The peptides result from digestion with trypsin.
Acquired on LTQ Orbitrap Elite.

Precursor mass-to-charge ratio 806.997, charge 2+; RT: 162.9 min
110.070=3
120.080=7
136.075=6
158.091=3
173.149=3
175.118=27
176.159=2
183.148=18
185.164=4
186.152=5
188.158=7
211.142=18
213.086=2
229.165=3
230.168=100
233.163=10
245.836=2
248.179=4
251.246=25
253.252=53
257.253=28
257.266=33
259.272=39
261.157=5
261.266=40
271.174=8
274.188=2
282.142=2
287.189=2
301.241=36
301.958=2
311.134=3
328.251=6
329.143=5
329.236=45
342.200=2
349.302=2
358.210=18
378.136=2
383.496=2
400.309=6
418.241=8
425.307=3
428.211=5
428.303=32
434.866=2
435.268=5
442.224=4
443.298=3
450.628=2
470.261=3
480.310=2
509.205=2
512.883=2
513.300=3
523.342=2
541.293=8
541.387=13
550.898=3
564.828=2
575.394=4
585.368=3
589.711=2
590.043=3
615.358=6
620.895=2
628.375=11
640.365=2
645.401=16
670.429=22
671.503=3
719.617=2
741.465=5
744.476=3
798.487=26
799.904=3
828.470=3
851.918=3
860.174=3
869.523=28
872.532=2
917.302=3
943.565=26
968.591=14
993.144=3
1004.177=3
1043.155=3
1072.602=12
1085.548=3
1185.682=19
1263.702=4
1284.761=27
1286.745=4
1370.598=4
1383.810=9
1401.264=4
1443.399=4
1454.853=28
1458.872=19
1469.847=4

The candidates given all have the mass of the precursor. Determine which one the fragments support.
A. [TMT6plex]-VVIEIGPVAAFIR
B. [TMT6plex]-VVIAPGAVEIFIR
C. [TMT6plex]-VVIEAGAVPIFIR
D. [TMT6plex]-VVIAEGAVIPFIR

C, namely [TMT6plex]-VVIEAGAVPIFIR.

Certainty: high
Matched peaks: 175.118 -> y1 +R, 435.268 -> y3 +FI, 645.401 -> y5 +PI, 744.476 -> y6 +V, 872.532 -> y8 +GA, 943.565 -> y9 +A, 1072.602 -> y10 +E, 1185.682 -> y11 +I, 1284.761 -> y12 +V, 329.236 -> b1 +[TMT6plex]-V, 428.303 -> b2 +V, 541.387 -> b3 +I, 670.429 -> b4 +E, 741.465 -> b5 +A, 798.487 -> b6 +G, 869.523 -> b7 +A, 968.591 -> b8 +V, 158.091 -> y1-NH3, 271.174 -> y2-NH3, 418.241 -> y3-NH3, 628.375 -> y5-NH3, 301.241 -> a1, 400.309 -> a2, 329.143 -> internal EAGA, 342.200 -> internal VIE, 358.210 -> internal PIF, 120.080 -> imm. F, 230.168 -> intact tag